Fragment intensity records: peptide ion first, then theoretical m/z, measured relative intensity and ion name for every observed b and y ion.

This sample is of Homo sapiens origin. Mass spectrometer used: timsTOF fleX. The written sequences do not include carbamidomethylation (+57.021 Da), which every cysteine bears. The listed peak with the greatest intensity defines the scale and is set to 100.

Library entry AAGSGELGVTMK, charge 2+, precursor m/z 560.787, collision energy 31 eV
834.439  16.9% (y8)
843.421  9.1% (b10)
921.471  26.6% (y9)
978.492  100.0% (y10)
1049.530  13.6% (y11)

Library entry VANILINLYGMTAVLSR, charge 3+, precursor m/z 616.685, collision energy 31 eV
624.408  71.4% (b6)
834.450  100.0% (y8)
851.535  80.4% (b8)
997.514  41.1% (y9)
1071.620  42.8% (b10)

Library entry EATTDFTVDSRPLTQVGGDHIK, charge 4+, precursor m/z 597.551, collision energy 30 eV
660.807  97.1% (b12++)
665.278  14.7% (b6)
811.436  39.7% (y15++)
861.960  95.6% (y16++)
865.394  95.6% (b8)
881.436  70.6% (b16++)
935.495  38.2% (y17++)
993.008  100.0% (y18++)
1043.532  83.8% (y19++)

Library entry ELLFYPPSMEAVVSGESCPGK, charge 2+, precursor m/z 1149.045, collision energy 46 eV
821.346  100.0% (y8)
860.455  66.7% (b7)
920.414  100.0% (y9)
1019.483  33.3% (y10)
1078.528  55.6% (b9)

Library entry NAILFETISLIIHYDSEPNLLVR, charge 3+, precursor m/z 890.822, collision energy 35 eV
840.494  49.2% (y7)
902.498  25.4% (b8)
941.525  55.8% (y16++)
992.049  100.0% (y17++)
1056.570  35.3% (y18++)
1186.647  53.3% (y20++)

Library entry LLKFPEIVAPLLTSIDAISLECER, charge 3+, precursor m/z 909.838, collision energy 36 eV
793.351  15.7% (y6)
906.435  45.7% (y7)
911.540  45.7% (b17++)
968.082  71.4% (b18++)
977.472  100.0% (y8)
1000.540  77.1% (y18++)
1068.140  15.7% (b20++)
1113.588  17.1% (y20++)
1132.661  67.1% (b21++)

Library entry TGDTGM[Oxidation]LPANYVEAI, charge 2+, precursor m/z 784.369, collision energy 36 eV
860.382  86.5% (b9)
876.446  62.2% (y8)
974.425  72.9% (b10)
989.530  100.0% (y9)
1137.488  59.5% (b11)

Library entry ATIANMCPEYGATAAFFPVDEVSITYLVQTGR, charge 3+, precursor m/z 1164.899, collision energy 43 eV
836.462  36.8% (y7)
838.946  98.2% (y15++)
912.481  96.5% (y16++)
937.510  89.4% (y8)
986.015  87.7% (y17++)
988.423  87.7% (b9)
1021.533  98.2% (y18++)
1050.594  87.7% (y9)
1107.576  100.0% (y20++)
1137.626  80.7% (y10)

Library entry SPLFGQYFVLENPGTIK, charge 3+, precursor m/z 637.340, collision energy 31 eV
630.325  23.4% (b6)
871.488  25.5% (y8)
940.456  83.0% (b8)
970.557  72.4% (y9)
1039.525  100.0% (b9)
1152.609  29.8% (b10)

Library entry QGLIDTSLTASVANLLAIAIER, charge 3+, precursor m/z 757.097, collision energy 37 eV
828.446  13.0% (b8)
898.572  84.4% (y8)
929.494  13.0% (b9)
1000.531  13.0% (b10)
1012.615  42.8% (y9)
1083.652  100.0% (y10)
1087.563  62.4% (b11)